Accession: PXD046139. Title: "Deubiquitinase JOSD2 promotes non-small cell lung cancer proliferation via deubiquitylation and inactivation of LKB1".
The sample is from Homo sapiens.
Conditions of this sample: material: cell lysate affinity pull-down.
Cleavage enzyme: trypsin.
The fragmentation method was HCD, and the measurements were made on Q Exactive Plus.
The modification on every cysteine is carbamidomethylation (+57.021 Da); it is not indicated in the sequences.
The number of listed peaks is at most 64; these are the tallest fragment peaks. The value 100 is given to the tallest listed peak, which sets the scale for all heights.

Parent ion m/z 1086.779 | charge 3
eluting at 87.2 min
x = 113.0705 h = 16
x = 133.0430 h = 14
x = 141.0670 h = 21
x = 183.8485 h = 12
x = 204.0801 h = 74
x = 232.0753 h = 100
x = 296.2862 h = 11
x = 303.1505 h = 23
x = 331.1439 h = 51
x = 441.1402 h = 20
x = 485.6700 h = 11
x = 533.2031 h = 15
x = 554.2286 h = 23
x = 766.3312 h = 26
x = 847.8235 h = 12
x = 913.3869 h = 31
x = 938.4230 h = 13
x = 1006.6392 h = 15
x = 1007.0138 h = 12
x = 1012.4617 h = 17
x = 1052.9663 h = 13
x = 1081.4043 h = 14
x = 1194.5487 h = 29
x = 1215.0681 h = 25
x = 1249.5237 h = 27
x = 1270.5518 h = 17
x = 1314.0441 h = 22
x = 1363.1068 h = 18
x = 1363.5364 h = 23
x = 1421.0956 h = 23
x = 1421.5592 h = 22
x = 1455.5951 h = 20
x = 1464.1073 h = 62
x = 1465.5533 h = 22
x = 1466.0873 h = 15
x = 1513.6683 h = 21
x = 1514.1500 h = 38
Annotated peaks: 766.3312 y6, 1012.4617 y8 +VF, 1270.5518 y10 +EE, 1464.1073 y23++, 232.0753 b2 +CA, 331.1439 b3 +V, 533.2031 b5 +SD, 1455.5951 y23-NH3++, 133.0430 a1, 204.0801 a2, 303.1505 a3
Sequence: CAVSDVEMQEHYDEFFEEVFTEMEEK with an M+1 precursor (prob. 70%); CAVSDVEMQ(+0.98)EHYDEFFEEVFTEMEEK (prob. 15%)
The 1 Da shift has two readings: isotope or deamidation.
Source protein: Splicing factor U2AF 35 kDa subunit (U2AF1, Q01081)
Position in protein: 67-92
Organism: Homo sapiens